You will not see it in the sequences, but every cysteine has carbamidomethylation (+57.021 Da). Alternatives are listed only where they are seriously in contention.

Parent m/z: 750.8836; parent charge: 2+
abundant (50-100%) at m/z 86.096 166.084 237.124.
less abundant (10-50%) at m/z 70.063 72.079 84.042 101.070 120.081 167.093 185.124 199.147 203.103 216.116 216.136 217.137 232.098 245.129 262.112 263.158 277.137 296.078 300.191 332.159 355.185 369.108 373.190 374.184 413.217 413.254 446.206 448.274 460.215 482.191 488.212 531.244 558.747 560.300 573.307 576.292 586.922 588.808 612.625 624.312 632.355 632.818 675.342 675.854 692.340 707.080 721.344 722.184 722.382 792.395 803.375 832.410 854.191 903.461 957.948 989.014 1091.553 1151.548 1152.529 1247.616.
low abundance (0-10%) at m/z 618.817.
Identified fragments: y1 +F (166.08) | y2 +A (237.12) | y6 (722.38) | b2 +ML (245.13) | b3 +S (332.16) | b6 +VFN (692.34) | b10 (1151.55) | y7-NH3 (792.40) | b4-H2O (413.22) | b11-NH3 (1247.62) | a2 (217.14) | int. LSV (300.19) | int. SPFQ (460.22) | immonium P (70.06) | immonium V (72.08) | immonium L/I (86.10) | immonium Q (101.07) | immonium F (120.08)
Possible peptides:
- MLSVFNSPFQLAF, 0.99
Molecular formula: C72H105N15O18S
Mass error: +2.9 ppm
Intensity explained: 44%
Cleavages seen: 7 of 12
Precursor neutral mass: 1499.753 Da

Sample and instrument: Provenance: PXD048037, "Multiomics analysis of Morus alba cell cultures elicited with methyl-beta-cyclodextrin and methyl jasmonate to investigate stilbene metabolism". The sample under study is from Morus alba. The sample: material: suspension culture cells; extract: total protein, phenol extraction, tryptic digest; time: 24 h. The protease used was trypsin. MS2 spectra: CID, acquired on 6550 iFunnel Q-TOF LC/MS.